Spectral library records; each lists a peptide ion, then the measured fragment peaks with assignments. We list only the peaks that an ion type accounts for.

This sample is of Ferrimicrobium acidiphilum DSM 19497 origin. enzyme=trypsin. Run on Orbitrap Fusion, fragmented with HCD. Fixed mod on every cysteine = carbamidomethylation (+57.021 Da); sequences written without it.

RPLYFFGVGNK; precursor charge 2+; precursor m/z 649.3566
120.080; 10% imm F
129.102; 84% y1-H2O
147.112; 28% y1
244.128; 12% y2-NH3
261.157; 31% y2
318.177; 59% y3
441.236; 14% b7^2
474.265; 18% y5
530.312; 13% b4
640.351; 37% parent-H2O^2
640.845; 72% parent-NH3^2
677.376; 32% b5
796.445; 14% a6
824.439; 36% b6
881.466; 91% b7
952.539; 97% a8
980.533; 100% b8
1009.554; 20% a9
1037.557; 65% b9
1123.608; 22% a10
1141.603; 22% y10
1151.600; 59% b10
Certainty: 0.99

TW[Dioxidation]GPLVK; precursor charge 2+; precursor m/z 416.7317
129.102; 9% y1-H2O
130.086; 12% y1-NH3
147.113; 23% y1
155.082; 3% int(GP)
183.149; 3% int(PL-CO)
211.144; 4% int(PL)
228.171; 3% y2-H2O
246.181; 17% y2
268.166; 14% int(GPL)
292.129; 4% a2
302.115; 2% b2-H2O
310.213; 2% int(PLV)
320.124; 12% b2
359.134; 2% b3-H2O
359.266; 4% y3
367.234; 10% int(GPLV)
377.144; 3% b3
407.727; 6% parent-H2O^2
456.318; 20% y4
486.236; 2% int(W[Dioxidation]GPL)
513.340; 100% y5
559.291; 3% a5
569.273; 3% b5-H2O
587.281; 2% b5
714.385; 11% y6-NH3
731.408; 26% y6
Certainty: 0.90

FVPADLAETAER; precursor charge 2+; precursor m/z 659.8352
120.081; 13% imm F
141.101; 7% int(PA-CO)
169.097; 15% int(PA)
219.149; 30% a2
284.125; 26% int(PAD)
536.770; 100% y10^2
605.286; 12% y5
676.329; 35% y6
789.415; 24% y7
904.439; 51% y8
975.475; 31% y9
1072.527; 69% y10
Certainty: 0.99

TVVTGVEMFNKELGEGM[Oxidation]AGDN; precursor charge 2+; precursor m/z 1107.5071
173.129; 46% a2
201.124; 100% b2
258.146; 21% int(KE)
300.193; 44% b3
376.147; 40% y4
440.253; 47% b5-H2O
458.266; 25% b5
539.320; 27% b6-H2O
580.204; 48% y6
686.373; 33% b7
709.243; 14% y7
766.272; 86% y8
817.409; 39% b8
879.366; 28% y9
1078.505; 21% b10
1136.486; 29% y11
1335.656; 67% b12
1397.599; 42% y13
1448.749; 89% b13
1528.650; 35% y14
1634.808; 24% b15
1640.661; 27% y15-NH3
1657.675; 76% y15
Certainty: 0.99

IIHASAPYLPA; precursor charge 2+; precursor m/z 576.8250
187.108; 100% y2
364.235; 9% b3
522.305; 9% b5
593.342; 29% b6
853.459; 25% b8
966.538; 20% b9
Certainty: 0.99

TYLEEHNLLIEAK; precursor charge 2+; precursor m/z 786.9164
201.123; 100% y2-NH3
218.150; 20% y2
237.123; 20% a2
265.120; 28% b2
654.864; 15% y11^2
655.372; 17% y11^2 iso1
937.540; 17% y8
1000.481; 15% b8
1066.596; 15% y9
1113.553; 27% b9
1195.644; 18% y10
1226.632; 14% b10
Certainty: 0.99